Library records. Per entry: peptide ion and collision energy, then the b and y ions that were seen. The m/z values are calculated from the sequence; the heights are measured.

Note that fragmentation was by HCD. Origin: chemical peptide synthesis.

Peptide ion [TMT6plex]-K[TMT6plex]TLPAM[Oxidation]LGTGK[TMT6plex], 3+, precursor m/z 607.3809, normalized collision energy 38
[267.676,20] = y3++
[294.218,60] = b1++
[344.742,400] = b2++
[376.276,120] = y1
[401.284,999] = b3++
[433.297,370] = y2
[449.810,80] = b4++
[485.328,709] = b5++
[510.291,50] = y8++
[534.345,280] = y3
[558.846,400] = b6++
[587.428,80] = b1
[591.366,899] = y4
[615.388,80] = b7++
[643.899,50] = b8++
[688.476,110] = b2
[694.423,20] = b9++
[704.450,280] = y5
[851.486,20] = y6
[922.523,20] = y7
[969.650,50] = b5
[1019.576,50] = y8
[1116.685,10] = b6

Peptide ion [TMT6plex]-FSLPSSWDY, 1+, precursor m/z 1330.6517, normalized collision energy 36
[377.239,360] = b1
[464.271,999] = b2
[577.355,360] = b3
[674.407,30] = b4
[754.304,40] = y6
[761.440,80] = b5
[848.472,50] = b6
[1149.578,40] = b8

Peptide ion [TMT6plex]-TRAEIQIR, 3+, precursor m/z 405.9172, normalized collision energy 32
[175.119,519] = y1
[244.163,180] = b2++
[265.176,20] = y4++
[279.682,20] = b3++
[288.203,140] = y2
[331.218,60] = b1
[344.203,430] = b4++
[400.745,270] = b5++
[416.262,529] = y3
[443.267,20] = y7++
[464.774,999] = b6++
[521.316,220] = b7++
[529.346,360] = y4
[658.388,140] = y5
[729.425,150] = y6
[800.483,20] = b5
[928.541,90] = b6

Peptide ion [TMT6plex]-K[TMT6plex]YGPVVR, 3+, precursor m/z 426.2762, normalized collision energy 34
[175.119,699] = y1
[274.187,20] = y2
[294.218,90] = b1++
[373.256,20] = y3
[375.749,60] = b2++
[404.260,420] = b3++
[452.786,100] = b4++
[470.309,70] = y4
[502.321,999] = b5++
[527.330,100] = y5
[551.855,360] = b6++
[690.393,110] = y6

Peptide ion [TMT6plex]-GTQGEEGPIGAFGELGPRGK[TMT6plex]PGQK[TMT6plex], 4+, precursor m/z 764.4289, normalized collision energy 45
[287.192,110] = b1
[376.276,160] = y1
[388.239,220] = b2
[499.321,40] = y10+++
[504.334,30] = y2
[508.337,20] = y5++
[516.298,390] = b3
[536.848,40] = y6++
[561.356,60] = y3
[573.319,440] = b4
[610.365,20] = y13+++
[653.051,20] = y15+++
[658.409,440] = y4
[663.424,20] = y8++
[691.935,60] = y9++
[702.362,649] = b5
[748.477,70] = y10++
[812.999,20] = y11++
[831.405,410] = b6
[841.509,120] = y12++
[888.426,999] = b7
[915.044,90] = y13++
[950.562,60] = y14++
[979.073,250] = y15++
[985.479,30] = b8
[1015.666,10] = y5
[1035.615,60] = y16++
[1072.688,40] = y6
[1084.141,20] = y17++
[1098.563,50] = b9
[1112.652,40] = y18++
[1155.584,50] = b10
[1226.621,30] = b11
[1382.863,20] = y9

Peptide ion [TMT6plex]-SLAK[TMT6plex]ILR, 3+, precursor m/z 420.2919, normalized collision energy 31
[175.119,999] = y1
[288.203,30] = y2
[317.202,40] = b1
[379.776,20] = y4++
[401.287,30] = y3
[415.295,50] = y5++
[429.794,639] = b4++
[471.837,70] = y6++
[486.336,599] = b5++
[501.323,20] = b3
[542.878,420] = b6++